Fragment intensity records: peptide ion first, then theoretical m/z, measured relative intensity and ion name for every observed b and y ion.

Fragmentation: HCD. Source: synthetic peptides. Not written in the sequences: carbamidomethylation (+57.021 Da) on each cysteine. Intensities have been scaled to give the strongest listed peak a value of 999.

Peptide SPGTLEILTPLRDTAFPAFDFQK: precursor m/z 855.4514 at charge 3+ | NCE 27
147.11 397 y1
185.09 544 b2
242.11 347 b3
275.17 194 y2
343.16 767 b4
422.24 471 y3
456.25 652 b5
537.27 148 y4
585.29 541 b6
586.29 170 y10^2
698.37 356 b7
783.43 169 b15^2
811.46 350 b8
826.93 722 y14^2
852.43 827 y7
877.45 909 y15^2
933.99 816 y16^2
990.53 779 y17^2
1055.05 999 y18^2
1111.60 628 y19^2
1162.12 357 y20^2
1190.63 184 y21^2

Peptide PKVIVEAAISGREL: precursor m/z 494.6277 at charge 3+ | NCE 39
132.10 59 y1
209.13 3 y3^2
226.15 132 b2
261.14 12 y2
269.19 7 b5^2
281.15 12 y5^2
325.22 76 b3
337.70 4 y6^2
417.25 23 y3
438.31 54 b4
474.27 209 y4
533.32 4 b11^2
537.38 33 b5
561.30 999 y5
579.33 6 y11^2
666.42 33 b6
674.38 284 y6
737.46 67 b7
745.42 123 y7
808.49 75 b8
816.46 63 y8
945.50 11 y9
1044.57 9 y10

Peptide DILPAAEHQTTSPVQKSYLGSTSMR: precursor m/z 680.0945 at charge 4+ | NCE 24
175.12 25 y1
229.12 893 b2
342.20 244 b3
494.24 15 y4
565.29 25 y10^2
581.27 20 y5
581.33 19 b6
624.32 45 y17^3
638.29 135 y6
670.00 17 y18^3
727.38 45 y13^2
736.70 26 y20^3
751.38 64 y7
760.37 34 y21^3
770.89 37 y14^2
792.73 999 y22^3
821.42 105 y15^2
830.42 358 y23^3
871.94 51 y16^2
914.44 57 y8
935.97 31 y17^2
1001.47 92 y9
1004.50 36 y18^2
1129.57 16 y10

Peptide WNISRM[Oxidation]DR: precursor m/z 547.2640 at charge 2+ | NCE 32
175.12 999 y1
301.13 303 b2
397.20 41 y6^2
414.21 63 b3
454.22 38 y7^2
501.25 46 b4
680.31 46 y5
919.41 287 b7

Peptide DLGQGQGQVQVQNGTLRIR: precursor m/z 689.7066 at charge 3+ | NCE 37
175.12 422 y1
229.12 369 b2
286.14 88 b3
479.28 69 y8^2
528.82 105 y9^2
592.85 279 y10^2
642.38 297 y11^2
706.41 81 y12^2
734.92 579 y13^2
798.95 170 y14^2
827.46 999 y15^2
891.49 93 y16^2
920.00 437 y17^2
957.56 104 y8

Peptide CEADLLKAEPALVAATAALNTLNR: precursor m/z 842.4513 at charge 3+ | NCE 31
175.12 113 y1
289.16 178 y2
290.08 158 b2
402.25 96 y3
503.29 134 y4
599.79 84 b11^2
617.34 552 y5
656.33 196 b12^2
705.87 145 b13^2
730.42 582 y6
741.39 170 b14^2
776.91 69 b15^2
801.46 999 y7
872.49 598 y8
973.54 503 y9
1030.49 150 b9
1044.58 434 y10
1062.55 74 b21^2
1115.62 345 y11
1198.58 88 b11
1214.69 76 y12
1311.66 89 b12

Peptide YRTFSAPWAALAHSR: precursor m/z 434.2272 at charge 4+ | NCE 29
175.12 98 y1
200.11 157 y3^2
235.63 91 y4^2
262.15 176 y2
292.17 185 y5^2
320.17 65 b2
327.69 159 y6^2
328.16 69 b5^2
336.85 999 y9^3
363.21 385 y7^2
399.21 395 y3
412.21 30 b7^2
421.22 32 b3
456.25 325 y8^2
470.25 443 y4
504.77 478 y9^2
540.29 100 y10^2
568.29 101 b4
583.33 349 y5
654.37 609 y6
655.32 404 b5
668.35 30 b12^2
725.41 941 y7
726.36 792 b6
911.48 253 y8

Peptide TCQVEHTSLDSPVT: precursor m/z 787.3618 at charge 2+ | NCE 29
110.07 17 immonium H
120.07 55 y1
219.13 98 y2
262.09 403 b2
316.19 999 y3
390.14 176 b3
403.22 221 y4
428.68 11 b7^2
472.20 61 b8^2
489.21 104 b4
518.25 20 y5
528.74 49 b9^2
586.26 340 b10^2
618.26 53 b5
629.77 372 b11^2
678.30 408 b12^2
727.83 76 b13^2
755.31 204 b6
856.36 217 b7
943.39 176 b8
956.47 21 y9
1056.48 201 b9
1085.51 29 y10
1171.50 462 b10
1184.58 34 y11
1258.54 832 b11
1312.64 40 y12
1454.66 19 b13

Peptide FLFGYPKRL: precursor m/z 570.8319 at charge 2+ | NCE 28
132.10 5 y1
257.18 12 y4^2
261.16 498 b2
288.20 28 y2
338.71 41 y5^2
367.22 73 y6^2
408.23 34 b3
416.30 15 y3
440.76 919 y7^2
465.25 44 b4
497.30 254 y8^2
505.28 24 b8^2
513.35 528 y4
628.31 16 b5
676.41 119 y5
733.44 572 y6
880.50 999 y7
993.59 51 y8

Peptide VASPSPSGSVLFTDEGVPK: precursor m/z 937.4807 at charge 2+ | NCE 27
147.11 13 y1
171.11 67 b2
244.17 413 y2
258.14 85 b3
343.23 14 y3
355.20 17 b4
400.26 41 y4
442.23 77 b5
529.30 55 y5
539.28 10 b6
626.31 13 b7
644.33 37 y6
683.34 13 b8
716.87 523 y14^2
745.37 91 y7
760.39 96 y15^2
770.37 18 b9
808.91 999 y16^2
852.43 579 y17^2
869.44 24 b10
887.95 28 y18^2
892.44 142 y8
982.52 28 b11
1005.53 150 y9
1104.59 60 y10
1129.59 17 b12
1191.63 46 y11
1230.64 6 b13
1248.65 78 y12
1335.68 56 y13
1345.66 18 b14
1432.73 325 y14
1474.71 5 b15
1519.76 69 y15
1531.73 13 b16
1616.82 67 y16
1630.80 39 b17
1703.85 12 y17